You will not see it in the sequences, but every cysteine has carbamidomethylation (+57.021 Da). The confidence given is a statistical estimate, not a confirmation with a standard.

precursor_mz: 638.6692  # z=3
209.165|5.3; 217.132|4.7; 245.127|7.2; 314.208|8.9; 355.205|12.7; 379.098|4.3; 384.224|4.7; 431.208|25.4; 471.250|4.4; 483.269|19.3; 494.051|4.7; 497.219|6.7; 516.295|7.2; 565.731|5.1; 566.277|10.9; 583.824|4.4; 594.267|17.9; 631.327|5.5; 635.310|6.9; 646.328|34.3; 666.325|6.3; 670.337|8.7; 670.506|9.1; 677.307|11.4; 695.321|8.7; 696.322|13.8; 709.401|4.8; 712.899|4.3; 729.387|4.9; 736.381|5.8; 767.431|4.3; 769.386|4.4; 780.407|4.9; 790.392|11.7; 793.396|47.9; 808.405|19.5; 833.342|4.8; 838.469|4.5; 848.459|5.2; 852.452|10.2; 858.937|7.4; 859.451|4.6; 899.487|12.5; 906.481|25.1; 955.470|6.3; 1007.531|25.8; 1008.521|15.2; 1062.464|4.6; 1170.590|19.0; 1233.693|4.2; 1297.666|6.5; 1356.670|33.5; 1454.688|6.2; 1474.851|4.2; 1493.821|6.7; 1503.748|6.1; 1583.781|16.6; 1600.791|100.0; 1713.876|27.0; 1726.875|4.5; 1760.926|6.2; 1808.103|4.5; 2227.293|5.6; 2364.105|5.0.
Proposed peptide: SLLPFWYTLFYQAHK (99%)
Molecular formula: C97H132N20O21
Error: -1.0 ppm
Matched intensity: 64%
Bond coverage: 11 of 14
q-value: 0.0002
Protein: Neutral alpha-glucosidase AB (Ganab, Q8BHN3)
Position in protein: 706-720
Species: Mus musculus
Peptide ends: one end was not made by the enzyme
Order taken from the database: S1-L2, A13-K15
Matched peaks:
- 355.205: y3
- 483.269: y4
- 646.328: y5
- 793.396: y6
- 906.481: y7
- 1007.531: y8
- 1170.590: y9
- 1356.670: y10
- 1503.748: y11
- 1600.791: y12
- 1713.876: y13
- 314.208: b3
- 1008.521: b8
- 1583.781: y12-NH3
- 217.132: internal PF-CO
- 245.127: internal PF
- 431.208: internal PFW
- 497.219: internal FWY
- 594.267: internal PFWY
- 695.321: internal PFWYT
- 808.405: internal PFWYTL

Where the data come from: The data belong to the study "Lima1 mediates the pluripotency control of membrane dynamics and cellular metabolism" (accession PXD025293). The sample under study is from Mus musculus. Sample details: treatment: proximity-dependent biotinylation of Lima1 interactors; extract: anti-biotin antibody enrichment of biotinylated peptides. The digest was prepared with trypsin. What were the spectra measured on? timsTOF Pro. Fragment peaks have been charge-reduced to 1+ wherever their charge could be determined.